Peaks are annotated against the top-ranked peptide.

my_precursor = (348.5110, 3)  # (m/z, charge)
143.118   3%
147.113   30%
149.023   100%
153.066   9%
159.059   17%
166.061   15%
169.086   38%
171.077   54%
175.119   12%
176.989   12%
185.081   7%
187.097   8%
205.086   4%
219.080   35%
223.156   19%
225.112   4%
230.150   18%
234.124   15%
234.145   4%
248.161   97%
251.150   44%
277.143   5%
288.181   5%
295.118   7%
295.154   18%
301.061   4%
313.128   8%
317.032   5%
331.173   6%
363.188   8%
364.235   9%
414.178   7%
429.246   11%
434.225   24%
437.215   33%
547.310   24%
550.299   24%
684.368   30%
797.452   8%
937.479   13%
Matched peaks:
* 147.11 = y1 +K
* 248.16 = y2 +T
* 363.19 = y3 +D
* 434.23 = y4 +A
* 547.31 = y5 +I
* 684.37 = y6 +H
* 797.45 = y7 +I
* 230.15 = y2-H2O
* 219.08 = a2
* 364.24 = int. IHI
* 437.22 = int. HIAD
Match: DMIHIADTK, 99%
Modifications: none
Chemical formula: C44H74N12O15S
Error: -0.5 ppm
Share of listed intensity explained: 40%
Protein's organism: Mus musculus
Measured neutral mass: 1042.511 Da

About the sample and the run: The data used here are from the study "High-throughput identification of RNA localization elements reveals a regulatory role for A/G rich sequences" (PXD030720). Source species: Mus musculus. Experimental condition: material: RNA pull-down eluate from differentiated neuronal cell lysate; extract: desthiobiotinylated RNA affinity purification. enzyme=trypsin. Source instrument: Q Exactive HF. These are deconvoluted peaks, so an ion of higher charge, the precursor included, can appear at its 1+ m/z.